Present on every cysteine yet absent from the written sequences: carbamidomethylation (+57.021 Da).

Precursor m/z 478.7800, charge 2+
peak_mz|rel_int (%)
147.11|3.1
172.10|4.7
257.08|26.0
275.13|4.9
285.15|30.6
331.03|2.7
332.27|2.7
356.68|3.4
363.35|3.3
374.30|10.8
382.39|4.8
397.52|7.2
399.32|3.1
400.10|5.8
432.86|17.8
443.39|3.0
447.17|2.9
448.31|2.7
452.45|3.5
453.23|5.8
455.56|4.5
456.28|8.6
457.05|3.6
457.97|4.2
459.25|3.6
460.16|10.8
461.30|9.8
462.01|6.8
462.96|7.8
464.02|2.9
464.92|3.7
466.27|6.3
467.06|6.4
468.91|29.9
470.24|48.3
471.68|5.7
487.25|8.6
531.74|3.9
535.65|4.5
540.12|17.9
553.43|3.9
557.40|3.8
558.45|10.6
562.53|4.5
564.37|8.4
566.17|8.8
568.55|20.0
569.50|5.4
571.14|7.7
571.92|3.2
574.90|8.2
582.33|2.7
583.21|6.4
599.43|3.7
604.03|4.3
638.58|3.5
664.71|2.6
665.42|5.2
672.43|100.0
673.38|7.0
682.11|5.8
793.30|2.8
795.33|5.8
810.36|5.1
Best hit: GQVANVIQK (confidence 90%); else NIQNLVQK (confidence 5%)
PTMs: none
Calculated mass: 955.5451 Da
Mass error: +0.4 ppm
Explained intensity: 33%
Bond coverage: 4 of 8
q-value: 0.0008
Observed mass: 955.545 Da
Order not fixed by the main ion series: G1-V3, A4-N5, V6-I7
Identified fragments for the first candidate:
m/z 147.11: y1
m/z 257.08: a3 or y2-H2O
m/z 275.13: y2
m/z 285.15: b3
m/z 453.23: b5-NH3
m/z 487.25: y4
m/z 665.42: b7-NH3
m/z 672.43: y6
m/z 673.38: y6 M+1
m/z 810.36: b8

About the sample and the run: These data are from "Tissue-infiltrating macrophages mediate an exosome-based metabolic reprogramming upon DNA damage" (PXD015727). The sample under study is from Mus musculus. Sample conditions: run type: fraction series; material: bone marrow-derived macrophage conditioned medium; medium: serum-free medium; time: 24 hours culture; extract: SDS-PAGE gel slices, in-gel trypsin digest. Cleaved with trypsin. Measured on LTQ Orbitrap. Fragments were measured at unit resolution, so match them within 0.5 m/z.